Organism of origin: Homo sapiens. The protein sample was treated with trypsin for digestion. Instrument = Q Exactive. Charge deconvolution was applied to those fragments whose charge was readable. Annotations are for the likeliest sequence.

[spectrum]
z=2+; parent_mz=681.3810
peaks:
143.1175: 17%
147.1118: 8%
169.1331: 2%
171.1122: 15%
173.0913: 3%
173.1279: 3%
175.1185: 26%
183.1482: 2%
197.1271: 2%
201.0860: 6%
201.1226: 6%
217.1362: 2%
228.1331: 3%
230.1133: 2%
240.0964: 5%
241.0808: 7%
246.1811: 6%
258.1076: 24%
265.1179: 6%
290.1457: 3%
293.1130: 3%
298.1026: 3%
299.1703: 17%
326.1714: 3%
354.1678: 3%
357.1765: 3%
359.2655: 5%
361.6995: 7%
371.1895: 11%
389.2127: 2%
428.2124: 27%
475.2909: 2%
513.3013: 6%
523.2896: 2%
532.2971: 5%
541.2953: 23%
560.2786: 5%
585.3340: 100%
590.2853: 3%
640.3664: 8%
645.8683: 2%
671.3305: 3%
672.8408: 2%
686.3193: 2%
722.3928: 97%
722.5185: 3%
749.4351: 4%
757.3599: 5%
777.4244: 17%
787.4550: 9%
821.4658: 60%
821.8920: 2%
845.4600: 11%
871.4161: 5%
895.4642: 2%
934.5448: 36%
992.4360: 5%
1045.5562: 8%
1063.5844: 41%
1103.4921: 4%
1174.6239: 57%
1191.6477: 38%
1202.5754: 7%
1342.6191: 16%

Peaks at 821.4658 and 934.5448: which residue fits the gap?
Gap: 113.0790 | Match: leucine or isoleucine (L/I) | Residue mass: 113.0841

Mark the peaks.
585.3340 y5
722.3928 y6
821.4658 y7
1174.6239 y10-NH3
1063.5844 y9
1191.6477 y10
934.5448 y8
428.2124 b4
175.1185 y1
258.1076 internal QE
541.2953 b5
777.4244 b7
143.1175 a2
299.1703 b3
171.1122 b2
371.1895 internal QEL
640.3664 b6
361.6995 y6²⁺
513.3013 a5
532.2971 y9²⁺
240.0964 internal QE-H2O
228.1331 internal VQ
357.1765 internal VQE
290.1457 y2
230.1133 internal QE-CO
389.2127 y3
197.1271 internal PV
523.2896 b5-H2O
169.1331 internal PV-CO

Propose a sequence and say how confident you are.
1. AVQELVHPVVDR: confident

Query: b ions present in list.
b2, b3, b4, b5, b6 and b7.

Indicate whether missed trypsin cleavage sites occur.
Zero missed sites.